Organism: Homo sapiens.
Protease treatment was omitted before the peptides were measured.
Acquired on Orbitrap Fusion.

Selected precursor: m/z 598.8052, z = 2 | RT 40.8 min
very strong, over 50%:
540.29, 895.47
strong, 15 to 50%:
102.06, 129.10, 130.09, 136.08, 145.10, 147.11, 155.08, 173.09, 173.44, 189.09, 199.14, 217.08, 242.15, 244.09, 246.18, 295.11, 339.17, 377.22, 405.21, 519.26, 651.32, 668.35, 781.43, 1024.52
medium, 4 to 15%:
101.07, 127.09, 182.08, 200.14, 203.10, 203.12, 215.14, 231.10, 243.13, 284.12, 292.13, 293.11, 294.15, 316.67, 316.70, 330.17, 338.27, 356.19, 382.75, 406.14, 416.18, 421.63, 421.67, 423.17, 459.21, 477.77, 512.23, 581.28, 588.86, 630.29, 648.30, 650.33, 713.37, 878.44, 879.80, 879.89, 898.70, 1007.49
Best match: ATENLQYMVK
ID confidence: 99%
Alternatives: none
PTMs: none
Matched intensity: 70%
Cleavages seen: 8 of 9
Source protein: Protein MMS22-like (MMS22L, Q6ZRQ5)
Position in protein: 1133-1142
Species: Homo sapiens
Interpreted peaks: y1 +K = 147.11 | y2 +V = 246.18 | y3 +M = 377.22 | y4 +Y = 540.29 | y5 +Q = 668.35 | y6 +L = 781.43 | y7 +N = 895.47 | y8 +E = 1024.52 | b2 +AT = 173.09 | b4 +EN = 416.18 | y1-H2O = 129.10 | y1-NH3 = 130.09 | y5-NH3 = 651.32 | y7-NH3 = 878.44 | y8-NH3 = 1007.49 | b2-H2O = 155.08 | b3-H2O = 284.12 | b5-NH3 = 512.23 | a2 = 145.10 | int. TE-CO = 203.10 | int. TE = 231.10 | int. LQ = 242.15 | int. EN = 244.09 | int. QY = 292.13 | int. YM = 295.11 | int. NLQ = 356.19 | int. LQY = 405.21 | int. QYM = 423.17 | int. NLQY = 519.26 | imm. Q = 101.07 | imm. E = 102.06 | imm. Y = 136.08